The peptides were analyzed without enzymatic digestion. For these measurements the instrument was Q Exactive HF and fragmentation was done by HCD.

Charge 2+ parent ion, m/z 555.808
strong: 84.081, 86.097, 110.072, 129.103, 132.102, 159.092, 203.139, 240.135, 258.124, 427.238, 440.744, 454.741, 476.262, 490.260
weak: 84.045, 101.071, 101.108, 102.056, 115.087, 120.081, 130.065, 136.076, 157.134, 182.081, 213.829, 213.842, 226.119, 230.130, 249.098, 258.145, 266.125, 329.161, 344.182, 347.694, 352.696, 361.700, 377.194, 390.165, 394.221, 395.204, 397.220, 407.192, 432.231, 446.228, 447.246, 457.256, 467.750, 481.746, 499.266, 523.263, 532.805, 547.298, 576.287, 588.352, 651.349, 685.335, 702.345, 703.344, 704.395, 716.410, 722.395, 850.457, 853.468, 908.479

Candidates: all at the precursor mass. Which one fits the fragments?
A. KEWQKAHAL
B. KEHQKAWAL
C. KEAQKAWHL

Answer: B
Matched b and y ions per candidate: 8 for A, 14 for B and 5 for C.

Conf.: confident
Identified fragments:
132.102 y_1
203.139 y_2
588.352 y_5
716.410 y_6
853.468 y_7
427.238 y_7++
258.145 b_2
395.204 b_3
523.263 b_4
722.395 b_6
361.700 b_6++
908.479 b_7
454.741 b_7++
490.260 b_8++
240.135 b_2-H2O
377.194 b_3-H2O
352.696 b_6-H2O++
446.228 b_7-NH3++
481.746 b_8-NH3++
101.108 a_1
547.298 parent-NH3++
230.130 internal AW-CO
258.124 internal AW
266.125 internal HQ
329.161 internal AWA
394.221 internal HQK
457.256 internal KAWA
84.045 imm. E-H2O
84.081 imm. K-NH3
86.097 imm. L/I
101.071 imm. Q
102.056 imm. E
110.072 imm. H
159.092 imm. W